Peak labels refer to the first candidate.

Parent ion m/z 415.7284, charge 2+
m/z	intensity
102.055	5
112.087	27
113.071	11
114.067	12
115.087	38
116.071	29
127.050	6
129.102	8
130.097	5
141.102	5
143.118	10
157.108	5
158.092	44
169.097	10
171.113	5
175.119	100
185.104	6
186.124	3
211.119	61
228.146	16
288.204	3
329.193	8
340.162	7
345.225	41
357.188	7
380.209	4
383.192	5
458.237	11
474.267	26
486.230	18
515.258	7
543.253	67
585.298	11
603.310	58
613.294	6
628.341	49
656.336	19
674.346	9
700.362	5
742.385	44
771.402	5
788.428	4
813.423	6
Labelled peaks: {"175.119": "y1", "288.204": "y2", "345.225": "y3", "474.267": "y4", "603.310": "y5", "380.209": "y6^2+", "228.146": "b2", "357.188": "b3", "486.230": "b4", "543.253": "b5", "656.336": "b6", "157.108": "y1-H2O", "158.092": "y1-NH3", "585.298": "y5-H2O", "742.385": "y6-NH3", "211.119": "b2-NH3", "340.162": "b3-NH3", "329.193": "a3", "458.237": "a4", "515.258": "a5", "628.341": "a6", "143.118": "internal-GI-CO", "171.113": "internal-GI", "102.055": "imm. E", "112.087": "imm. R-NH3"}
Candidates:
  AREEGIR (90%)
Molecular formula: C33H59N13O12
Order not fixed by the main ion series: none

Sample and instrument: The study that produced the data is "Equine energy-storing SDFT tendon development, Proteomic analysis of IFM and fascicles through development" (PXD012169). organism=Equus caballus. Sample details: material: superficial digital flexor tendon fascicles; time: 0-1 month. Protein digestion was performed with trypsin. The instrument was Q Exactive.